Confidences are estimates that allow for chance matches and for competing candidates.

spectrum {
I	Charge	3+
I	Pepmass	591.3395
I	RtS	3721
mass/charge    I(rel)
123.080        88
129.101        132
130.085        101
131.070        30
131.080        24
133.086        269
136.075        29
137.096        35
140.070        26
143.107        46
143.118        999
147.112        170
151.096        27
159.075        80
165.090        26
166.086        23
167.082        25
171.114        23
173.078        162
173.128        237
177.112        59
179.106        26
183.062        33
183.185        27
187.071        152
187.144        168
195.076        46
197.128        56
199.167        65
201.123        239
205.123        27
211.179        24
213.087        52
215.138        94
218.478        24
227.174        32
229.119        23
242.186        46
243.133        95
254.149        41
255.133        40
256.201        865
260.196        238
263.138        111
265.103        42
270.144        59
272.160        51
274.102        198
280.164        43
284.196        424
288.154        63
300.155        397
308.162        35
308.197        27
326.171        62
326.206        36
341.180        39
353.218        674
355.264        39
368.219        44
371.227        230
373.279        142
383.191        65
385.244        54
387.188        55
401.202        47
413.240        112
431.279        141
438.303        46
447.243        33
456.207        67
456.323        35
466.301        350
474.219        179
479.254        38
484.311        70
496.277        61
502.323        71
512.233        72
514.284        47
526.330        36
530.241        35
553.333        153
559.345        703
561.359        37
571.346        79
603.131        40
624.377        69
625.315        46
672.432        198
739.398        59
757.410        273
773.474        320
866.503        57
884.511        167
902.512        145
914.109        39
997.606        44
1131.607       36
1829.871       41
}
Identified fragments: 147.11 [y(1)]; 260.20 [y(2)]; 373.28 [y(3)]; 187.14 [y(3)^2+]; 502.32 [y(4)]; 559.35 [y(5)]; 672.43 [y(6)]; 773.47 [y(7)]; 902.51 [y(8)]; 171.11 [b(1)]; 284.20 [b(2)]; 371.23 [b(3)]; 484.31 [b(4)]; 571.35 [b(5)]; 757.41 [b(7)]; 129.10 [y(1)-H2O]; 130.09 [y(1)-NH3]; 242.19 [y(2)-H2O]; 884.51 [y(8)-H2O]; 353.22 [b(3)-H2O]; 466.30 [b(4)-H2O]; 553.33 [b(5)-H2O]; 624.38 [b(6)-H2O]; 739.40 [b(7)-H2O]; 143.12 [a(1)]; 256.20 [a(2)]; 131.08 [int(SA-CO)]; 159.08 [int(SA)]; 173.13 [int(LS-CO)]; 187.07 [int(AD)]; 197.13 [int(TI-H2O)]; 201.12 [int(LS)]; 215.14 [int(TI)]; 227.17 [int(IL)]; 229.12 [int(DI)]; 243.13 [int(IE)]; 254.15 [int(ISA-H2O)]; 270.14 [int(SIS-H2O)]; 272.16 [int(ISA)]; 274.10 [int(SAD)]; 288.15 [int(SIS)]; 300.16 [int(ADI)]; 387.19 [int(ISAD)]; 401.20 [int(ETIG)]; 413.24 [int(IGEI)]
Candidate peptides:
1. [+57.0215]-ILSISADIETIGEILK (confidence 90%)
Elemental formula: C79H138N18O27
Backbone bonds with an ion: 14 of 15
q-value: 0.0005
Precursor neutral mass: 1770.997 Da
Order taken from the database: A6-D7

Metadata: Sample conditions: genotype: wild type. Protease used: trypsin. These are HCD spectra.